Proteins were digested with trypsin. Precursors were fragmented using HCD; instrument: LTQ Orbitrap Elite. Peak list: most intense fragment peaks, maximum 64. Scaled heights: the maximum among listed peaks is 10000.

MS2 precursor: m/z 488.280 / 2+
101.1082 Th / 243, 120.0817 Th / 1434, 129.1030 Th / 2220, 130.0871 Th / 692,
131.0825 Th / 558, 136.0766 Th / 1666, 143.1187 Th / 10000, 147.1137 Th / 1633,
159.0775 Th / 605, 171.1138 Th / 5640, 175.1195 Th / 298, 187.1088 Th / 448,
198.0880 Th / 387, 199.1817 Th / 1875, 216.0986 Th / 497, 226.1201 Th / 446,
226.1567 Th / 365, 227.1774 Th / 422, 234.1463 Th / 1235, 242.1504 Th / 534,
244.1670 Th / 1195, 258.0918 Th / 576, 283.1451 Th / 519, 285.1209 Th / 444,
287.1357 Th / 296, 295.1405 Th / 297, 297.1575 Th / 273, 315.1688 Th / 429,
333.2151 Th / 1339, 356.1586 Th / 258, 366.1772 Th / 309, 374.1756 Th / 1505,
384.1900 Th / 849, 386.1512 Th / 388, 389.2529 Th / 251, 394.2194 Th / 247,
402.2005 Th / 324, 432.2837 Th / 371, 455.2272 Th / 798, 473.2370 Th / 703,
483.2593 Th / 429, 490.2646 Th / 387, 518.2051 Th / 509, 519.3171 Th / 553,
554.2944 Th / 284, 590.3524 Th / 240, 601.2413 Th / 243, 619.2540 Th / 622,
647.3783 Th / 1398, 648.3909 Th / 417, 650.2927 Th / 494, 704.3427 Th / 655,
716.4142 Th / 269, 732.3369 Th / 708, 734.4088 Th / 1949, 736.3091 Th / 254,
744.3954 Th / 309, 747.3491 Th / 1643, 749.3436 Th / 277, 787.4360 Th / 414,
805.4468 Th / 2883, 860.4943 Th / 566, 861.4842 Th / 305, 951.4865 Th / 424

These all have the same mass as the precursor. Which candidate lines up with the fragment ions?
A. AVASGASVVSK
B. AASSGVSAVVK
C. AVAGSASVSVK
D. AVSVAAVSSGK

Answer: A
b and y ions matched to peaks: 11 for A, 2 for B, 9 for C and 3 for D.

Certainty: 99%
Matched peaks: K immonium at 101.1082; y1-H2O at 129.1030; y1-NH3 at 130.0871; int AS-CO at 131.0825; a2 at 143.1187; y1 at 147.1137; int AS at 159.0775; b2 at 171.1138; int SV at 187.1088; int ASG-H2O at 198.0880; int ASG at 216.0986; y2 at 234.1463; b3 at 242.1504; int ASGA at 287.1357; int VASG at 315.1688; y3 at 333.2151; y9-H2O 2+ at 394.2194; y4 at 432.2837; y5 at 519.3171; y6 at 590.3524; y7 at 647.3783; y8 at 734.4088; y9-H2O at 787.4360; y9 at 805.4468